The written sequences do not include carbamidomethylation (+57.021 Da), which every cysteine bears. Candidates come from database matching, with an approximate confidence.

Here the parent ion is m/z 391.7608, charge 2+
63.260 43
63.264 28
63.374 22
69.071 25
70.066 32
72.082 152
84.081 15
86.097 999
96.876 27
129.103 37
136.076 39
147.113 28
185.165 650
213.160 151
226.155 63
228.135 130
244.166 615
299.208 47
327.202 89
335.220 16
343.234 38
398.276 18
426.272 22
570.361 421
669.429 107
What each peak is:
* 147.113 = y1
* 244.166 = y2
* 343.234 = y3
* 570.361 = y6
* 669.429 = y7
* 335.220 = y7^2+
* 213.160 = b2
* 327.202 = b4
* 129.103 = y1-H2O
* 226.155 = y2-H2O
* 185.165 = a2
* 299.208 = a4
* 228.135 = int(GGI)
* 70.066 = Imm-P
* 72.082 = Imm-V
* 84.081 = Imm-K-NH3
* 86.097 = Imm-L/I
Shortlist:
1. IVGGIVPK [99%]
PTMs: none; Monoisotopic mass: 781.5062 Da; Matched intensity: 94%; Bonds covered: 6 of 7; Neutral mass: 781.507 Da

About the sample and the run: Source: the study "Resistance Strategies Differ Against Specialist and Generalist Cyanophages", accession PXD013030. Conditions of this sample: organism: Synechococcus; treatment: cyanophage infection. Digestion: trypsin. For these measurements the instrument was Q Exactive and fragmentation was done by HCD.